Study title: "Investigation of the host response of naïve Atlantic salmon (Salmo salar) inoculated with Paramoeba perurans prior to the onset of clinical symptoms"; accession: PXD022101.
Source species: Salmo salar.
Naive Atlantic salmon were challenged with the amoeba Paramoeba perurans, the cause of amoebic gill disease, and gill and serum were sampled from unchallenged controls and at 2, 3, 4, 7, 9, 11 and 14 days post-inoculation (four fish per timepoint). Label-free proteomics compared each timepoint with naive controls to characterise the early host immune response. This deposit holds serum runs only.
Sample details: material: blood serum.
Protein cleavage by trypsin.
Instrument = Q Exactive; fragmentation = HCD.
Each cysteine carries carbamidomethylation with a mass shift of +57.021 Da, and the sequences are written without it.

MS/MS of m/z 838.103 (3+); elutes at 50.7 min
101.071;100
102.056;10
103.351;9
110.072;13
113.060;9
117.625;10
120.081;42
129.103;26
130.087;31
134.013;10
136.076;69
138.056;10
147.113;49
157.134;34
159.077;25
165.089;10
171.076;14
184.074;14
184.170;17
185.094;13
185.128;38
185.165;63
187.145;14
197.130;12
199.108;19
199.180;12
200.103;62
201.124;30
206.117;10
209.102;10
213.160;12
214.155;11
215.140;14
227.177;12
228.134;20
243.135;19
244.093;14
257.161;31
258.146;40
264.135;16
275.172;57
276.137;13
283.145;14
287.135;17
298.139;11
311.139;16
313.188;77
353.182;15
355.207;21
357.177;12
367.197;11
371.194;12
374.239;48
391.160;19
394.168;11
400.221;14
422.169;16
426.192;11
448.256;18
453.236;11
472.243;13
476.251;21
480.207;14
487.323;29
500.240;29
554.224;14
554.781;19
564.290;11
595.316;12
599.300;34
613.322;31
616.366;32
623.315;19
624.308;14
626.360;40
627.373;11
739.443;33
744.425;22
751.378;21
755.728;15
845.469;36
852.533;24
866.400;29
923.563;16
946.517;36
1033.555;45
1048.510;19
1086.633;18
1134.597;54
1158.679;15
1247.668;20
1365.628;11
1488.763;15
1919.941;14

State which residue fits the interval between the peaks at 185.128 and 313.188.
Observed difference: 128.060. Matching residue: glutamine (Q). Residue mass: 128.059.

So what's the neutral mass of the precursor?
By the relation M = (m/z − 1.00728) × 3, M is 2511.287 Da.

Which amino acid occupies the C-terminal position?
The residue is lysine (K).

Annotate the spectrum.
  147.11 y1 +K
  275.17 y2 +Q
  374.24 y3 +V
  487.32 y4 +L
  616.37 y5 +E
  744.43 y6 +Q
  845.47 y7 +T
  946.52 y8 +T
  1033.56 y9 +S
  1134.60 y10 +T
  1247.67 y11 +L
  185.13 b2 +LA
  313.19 b3 +Q
  476.25 b4 +Y
  623.32 b5 +F
  751.38 b6 +Q
  866.40 b7 +D
  129.10 y1-H2O
  130.09 y1-NH3
  257.16 y2-H2O
  258.15 y2-NH3
  1048.51 b9-H2O
  157.13 a2
  448.26 a4
  287.14 int. SAQ
  353.18 int. QEL-H2O
  357.18 int. QDL
  371.19 int. QEL
  391.16 int. FQD
  400.22 int. LSAQ
  554.22 int. YFQD
  101.07 Q immonium
  102.06 E immonium
  120.08 F immonium
  136.08 Y immonium

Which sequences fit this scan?
LAQYFQDLSAQLTSTTQELVQK [confident]